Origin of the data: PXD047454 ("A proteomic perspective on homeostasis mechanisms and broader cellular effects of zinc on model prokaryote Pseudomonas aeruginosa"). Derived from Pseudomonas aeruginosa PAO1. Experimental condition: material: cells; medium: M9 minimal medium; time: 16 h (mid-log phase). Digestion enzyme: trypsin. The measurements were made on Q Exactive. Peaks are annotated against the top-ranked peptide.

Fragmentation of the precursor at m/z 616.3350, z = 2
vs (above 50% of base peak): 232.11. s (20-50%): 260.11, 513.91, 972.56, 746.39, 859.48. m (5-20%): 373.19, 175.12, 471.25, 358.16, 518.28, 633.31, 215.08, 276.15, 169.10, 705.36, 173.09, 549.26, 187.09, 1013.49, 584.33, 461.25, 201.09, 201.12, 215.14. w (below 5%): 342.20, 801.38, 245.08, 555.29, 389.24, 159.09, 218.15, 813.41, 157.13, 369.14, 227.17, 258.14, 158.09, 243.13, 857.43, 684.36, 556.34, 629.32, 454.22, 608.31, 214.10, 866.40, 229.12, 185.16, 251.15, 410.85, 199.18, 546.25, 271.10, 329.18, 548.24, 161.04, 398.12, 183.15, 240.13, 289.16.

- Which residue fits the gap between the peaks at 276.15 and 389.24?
  They sit 113.09 apart, and that matches leucine or isoleucine (L/I) (residue mass 113.08).

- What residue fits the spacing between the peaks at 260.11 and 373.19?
  The separation is 113.08, consistent with leucine or isoleucine (L/I) at residue mass 113.08.

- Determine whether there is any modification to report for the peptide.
  Yes. Modification(s): carbamidomethylation on C1.

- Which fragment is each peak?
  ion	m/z
y2 +EK	276.15
y3 +I	389.24
y4 +E	518.28
y5 +D	633.31
y6 +L	746.39
y7 +L	859.48
y8 +L	972.56
b2 +C(cam)V	260.11
b3 +L	373.19
y2-H2O	258.14
a2	232.11
int. LL-CO	199.18
int. LD-CO	201.12
int. EI-CO	215.14
int. LL	227.17
int. LD	229.12
int. EI	243.13
int. DE	245.08
int. LLD	342.20
int. LDE	358.16
int. LLDE	471.25

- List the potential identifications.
  C(cam)VLLLDEIEK, confident, 99%

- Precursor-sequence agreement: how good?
  The deviation from the calculated m/z of 616.3338 is +2.0 ppm.